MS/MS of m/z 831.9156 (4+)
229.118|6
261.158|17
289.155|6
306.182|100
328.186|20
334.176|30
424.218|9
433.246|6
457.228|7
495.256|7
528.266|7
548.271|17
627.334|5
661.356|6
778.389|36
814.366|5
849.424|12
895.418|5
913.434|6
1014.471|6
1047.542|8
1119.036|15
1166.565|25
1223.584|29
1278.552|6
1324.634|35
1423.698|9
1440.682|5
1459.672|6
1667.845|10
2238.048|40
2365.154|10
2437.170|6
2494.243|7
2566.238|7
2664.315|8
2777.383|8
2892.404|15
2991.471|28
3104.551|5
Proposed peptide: [Carbamidomethyl]-YLVDLVEAKPTAEGDDKVTGPGYAPWAYNK
Probability: 85%
Also possible: anything else, 15%
Precursor mass error: -0.5 ppm
Share of listed intensity explained: 77%
Cleavages seen: 16 of 29
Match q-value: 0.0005
Neutral mass: 3323.633 Da
Residues the ladder does not order: V6-A8, P10-K17, P21-Y23, P25-W26, N29-K30
Peak annotations:
DL internal	229.118
y2	261.158
a2	306.182
LVD internal	328.186
b2	334.176
y3	424.218
b3	433.246
DLVE internal	457.228
y4	495.256
b4	548.271
b5	661.356
y6	778.389
y7	849.424
y21²⁺	1119.036
y10	1166.565
y11	1223.584
y12	1324.634
y13	1423.698
y22	2365.154
y25	2664.315
y26	2777.383
y27	2892.404
y28	2991.471
y29	3104.551

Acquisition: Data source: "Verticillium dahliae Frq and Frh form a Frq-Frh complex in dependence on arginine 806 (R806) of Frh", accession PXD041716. The sample was obtained from Verticillium dahliae JR2. The study tests whether the clock proteins Frq and Frh of the plant pathogenic fungus Verticillium dahliae form a complex, and whether this depends on arginine 806 of Frh. GFP pull-downs from strains expressing Frh-GFP or Frh(R806H)-GFP were compared with a wild-type control carrying free GFP, in three biological replicates. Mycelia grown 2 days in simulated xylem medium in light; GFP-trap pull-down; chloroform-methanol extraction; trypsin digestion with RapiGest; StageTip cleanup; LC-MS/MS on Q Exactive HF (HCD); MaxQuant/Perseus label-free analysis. Experimental condition: strain: JR2; material: mycelium; medium: simulated xylem medium; time: 2 days; extract: GFP pull-down eluate. The proteins had been digested by trypsin. Run on Q Exactive HF. Multiply charged fragments may be listed at their singly charged m/z, since the data were charge-deconvoluted.